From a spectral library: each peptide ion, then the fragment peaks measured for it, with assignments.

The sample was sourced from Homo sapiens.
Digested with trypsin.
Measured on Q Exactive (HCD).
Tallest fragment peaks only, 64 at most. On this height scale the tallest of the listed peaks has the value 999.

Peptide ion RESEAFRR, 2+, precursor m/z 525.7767
110.07	12	?
112.09	60	imm(R-17)
115.09	56	?
116.07	27	?
129.10	48	?
130.10	22	?
130.37	11	?
131.44	34	?
131.45	19	?
147.11	13	?
157.11	130	y1-18
158.09	39	y1-17
175.12	908	y1
175.13	11	?
175.13	13	?
208.68	25	?
227.10	12	?
241.13	11	?
286.15	41	b2
303.88	13	?
438.72	107	b7(2+)
439.21	76	y7-17(2+)
447.23	46	?
447.72	785	y7(2+)
469.21	14	?
478.24	25	?
486.75	89	?
487.25	116	?
487.74	55	?
495.76	759	?
496.75	84	?
497.28	58	?
502.22	59	b4
503.27	11	?
503.78	11	?
504.76	266	?
507.27	31	?
508.26	86	?
508.75	152	?
510.77	25	?
516.77	640	prec-18(2+)
517.26	999	prec-17(2+)
549.33	31	y4
556.24	11	b5-17
573.26	27	b5
692.34	25	a6
703.30	14	b6-17
720.33	97	b6
737.36	31	?
738.34	61	?
765.40	31	y6
816.40	26	?
817.38	75	?
818.40	21	?
834.41	499	?
859.41	84	b7-17
876.43	401	b7
894.44	83	y7
932.47	10	?
979.29	12	?
991.49	13	?
Match confidence: almost certain, 99%

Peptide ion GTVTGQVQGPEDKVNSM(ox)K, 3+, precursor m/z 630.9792
101.07	198	imm(Q)
113.07	142	?
129.10	999	y1-18
131.08	268	a2
141.07	162	b2-18
147.11	119	y1
159.08	351	b2
173.13	247	int. TV-28
186.09	347	int. GQ
201.12	298	int. TV
212.14	111	?
228.13	126	int. QV
240.13	659	b3-18
258.14	87	b3
276.17	389	?
285.16	168	int. GQV
287.13	437	int. TGQ
341.18	110	b4-18
358.21	92	?
359.19	155	b4
371.20	130	?
381.18	101	y3
386.20	269	int. VTGQ
389.25	162	?
495.22	155	y4
514.26	100	?
528.77	107	y10-64(2+)
543.25	137	?
557.30	123	?
560.77	300	y10(2+)
584.29	126	?
615.79	160	y11-18(2+)
616.29	287	y11-17(2+)
621.83	92	?
624.80	250	y11(2+)
642.33	202	y12-64(2+)
674.33	336	y12(2+)
722.39	118	y6
729.85	104	y13-17(2+)
734.87	351	y14-64(2+)
738.36	117	y13(2+)
743.37	215	?
758.36	108	y14-17(2+)
766.87	687	y14(2+)
776.88	93	?
785.39	527	y15-64(2+)
808.88	148	y15-17(2+)
817.39	880	y15(2+)
834.93	104	y16-64(2+)
837.41	110	y7
854.40	133	?
866.93	167	y16(2+)
872.41	423	?
967.48	121	?
985.49	711	?
999.51	156	y9-64
1056.53	368	y10-64
1063.51	284	y9
1120.53	691	y10
1167.56	150	?
1184.59	92	y11-64
1231.56	225	y11-17
1248.59	151	y11
1347.65	107	y12
Match confidence: almost certain, 99%